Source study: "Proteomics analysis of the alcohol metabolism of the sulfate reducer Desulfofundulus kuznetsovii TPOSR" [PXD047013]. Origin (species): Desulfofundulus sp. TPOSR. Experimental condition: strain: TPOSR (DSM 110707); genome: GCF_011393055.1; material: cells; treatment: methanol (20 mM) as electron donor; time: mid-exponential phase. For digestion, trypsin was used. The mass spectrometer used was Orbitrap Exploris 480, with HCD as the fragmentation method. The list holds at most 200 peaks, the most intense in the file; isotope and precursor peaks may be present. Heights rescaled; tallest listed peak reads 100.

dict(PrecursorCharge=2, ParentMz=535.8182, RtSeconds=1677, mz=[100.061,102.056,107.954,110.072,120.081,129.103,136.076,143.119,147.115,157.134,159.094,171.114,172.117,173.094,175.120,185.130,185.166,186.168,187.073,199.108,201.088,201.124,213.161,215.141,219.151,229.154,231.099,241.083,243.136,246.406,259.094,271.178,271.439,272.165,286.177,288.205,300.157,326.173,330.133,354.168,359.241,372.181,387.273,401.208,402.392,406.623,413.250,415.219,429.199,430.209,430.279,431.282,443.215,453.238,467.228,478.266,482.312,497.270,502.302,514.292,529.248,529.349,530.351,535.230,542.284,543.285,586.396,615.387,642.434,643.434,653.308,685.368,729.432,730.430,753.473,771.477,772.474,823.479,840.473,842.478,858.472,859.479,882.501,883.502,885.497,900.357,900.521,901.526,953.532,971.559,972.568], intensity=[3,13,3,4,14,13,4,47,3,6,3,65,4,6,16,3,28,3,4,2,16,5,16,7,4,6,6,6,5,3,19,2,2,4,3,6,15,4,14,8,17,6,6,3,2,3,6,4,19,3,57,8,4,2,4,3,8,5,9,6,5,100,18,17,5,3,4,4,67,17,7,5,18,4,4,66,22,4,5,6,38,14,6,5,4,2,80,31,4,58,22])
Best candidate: VAEEIVAALR (confidence 0.99)
PTMs: none
Formula: C47H83N13O15
Calculated monoisotopic mass: 1069.6132 Da
Error: +8.1 ppm
Share of listed intensity explained: 77%
Observed mass: 1069.622 Da
Termini: one end was not made by the enzyme
Order not shown by the fragments: none
What each peak is:
102.056 → immonium E
143.119 → a2
157.134 → int(AL-28)
171.114 → b2
172.117 → b2 isotope
173.094 → int(AE-28)
175.120 → y1
185.130 → int(AL)
185.166 → int(IV-28)
186.168 → int(IV-28) isotope
201.088 → int(AE)
213.161 → int(IV)
215.141 → int(EI-28)
231.099 → int(EE-28)
241.083 → int(EE-18)
243.136 → int(EI)
259.094 → int(EE)
271.178 → y2-17
272.165 → a3
288.205 → y2
300.157 → b3
330.133 → int(AEE)
354.168 → int(EEI-18)
359.241 → y3
372.181 → int(EEI)
401.208 → a4
413.250 → y4-17
429.199 → b4
430.279 → y4
431.282 → y4 isotope
443.215 → int(AEEI)
514.292 → a5
529.349 → y5
530.351 → y5 isotope
542.284 → b5
543.285 → b5 isotope
642.434 → y6
643.434 → y6 isotope
753.473 → y7-18
771.477 → y7
772.474 → y7 isotope
900.521 → y8
901.526 → y8 isotope
971.559 → y9
972.568 → y9 isotope